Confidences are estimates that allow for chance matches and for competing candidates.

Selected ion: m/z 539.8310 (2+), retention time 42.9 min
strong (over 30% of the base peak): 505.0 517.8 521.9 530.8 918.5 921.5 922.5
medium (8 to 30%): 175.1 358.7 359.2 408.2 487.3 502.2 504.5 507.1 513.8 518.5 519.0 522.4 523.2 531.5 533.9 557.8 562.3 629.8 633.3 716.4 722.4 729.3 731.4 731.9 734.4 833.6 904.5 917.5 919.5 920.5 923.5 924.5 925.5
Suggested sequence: (+304.21)-SAVATVAR, 98%
Modifications: a TMTpro tag on the N-terminus
Precursor error: +0.7 ppm
Share of listed intensity explained: 17%
Bond coverage: 5 of 7
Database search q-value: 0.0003
From protein: Membrane protein (KY5_4678, A0A291QDV8)
Residues: 30-37
Species: Streptomyces formicae
Observed mass: 1077.647 Da
Assignments: 530.8: p-H2O²⁺, 904.5: b7, 833.6: b6, 562.3: b3, 633.3: b4, 175.1: y1, 734.4: b5, 716.4: b5-H2O

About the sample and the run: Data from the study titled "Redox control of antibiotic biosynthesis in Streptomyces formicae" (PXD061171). organism=Streptomyces formicae. Recorded for this sample: material: whole-cell biomass; medium: SFM agar; time: 5 days growth. Proteolysis was carried out with trypsin. The mass spectrometer used was Orbitrap Eclipse, with CID as the fragmentation method. Fragments were measured at unit resolution, so match them within 0.5 m/z.